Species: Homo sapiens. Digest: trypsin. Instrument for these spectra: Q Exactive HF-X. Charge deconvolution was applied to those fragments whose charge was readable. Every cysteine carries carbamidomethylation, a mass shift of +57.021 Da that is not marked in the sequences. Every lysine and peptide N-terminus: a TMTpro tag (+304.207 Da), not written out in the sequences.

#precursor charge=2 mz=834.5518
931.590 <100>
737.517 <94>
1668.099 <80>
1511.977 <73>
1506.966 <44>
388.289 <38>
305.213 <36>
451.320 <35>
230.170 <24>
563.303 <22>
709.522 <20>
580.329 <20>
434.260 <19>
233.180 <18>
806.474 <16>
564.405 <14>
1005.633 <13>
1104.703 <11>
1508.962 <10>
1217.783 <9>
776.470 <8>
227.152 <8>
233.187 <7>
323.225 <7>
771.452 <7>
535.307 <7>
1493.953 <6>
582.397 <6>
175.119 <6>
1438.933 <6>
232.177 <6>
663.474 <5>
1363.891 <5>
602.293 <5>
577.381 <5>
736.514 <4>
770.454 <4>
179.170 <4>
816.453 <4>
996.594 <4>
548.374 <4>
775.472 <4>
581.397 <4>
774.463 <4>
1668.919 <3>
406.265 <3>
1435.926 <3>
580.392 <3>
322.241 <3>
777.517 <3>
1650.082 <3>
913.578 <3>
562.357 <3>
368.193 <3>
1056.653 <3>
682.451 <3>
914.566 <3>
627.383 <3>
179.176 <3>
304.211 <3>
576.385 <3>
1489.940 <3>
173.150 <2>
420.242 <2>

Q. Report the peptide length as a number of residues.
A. Residues: 7.

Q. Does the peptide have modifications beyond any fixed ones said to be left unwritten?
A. None.

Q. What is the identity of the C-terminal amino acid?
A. Lysine (K).

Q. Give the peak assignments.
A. 451.320 y1 +K, 564.405 y2 +L, 663.474 y3 +V, 777.517 y4 +N, 931.590 y6 +PG, 737.517 b1 +K, 1005.633 b4 +PGN, 1104.703 b5 +V, 1217.783 b6 +L, 914.566 y6-17, 709.522 a1, 1668.099 prec, 368.193 int. PGNV, 305.213 intact tag

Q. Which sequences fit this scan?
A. KPGNVLK, probability 0.98

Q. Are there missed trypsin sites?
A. No.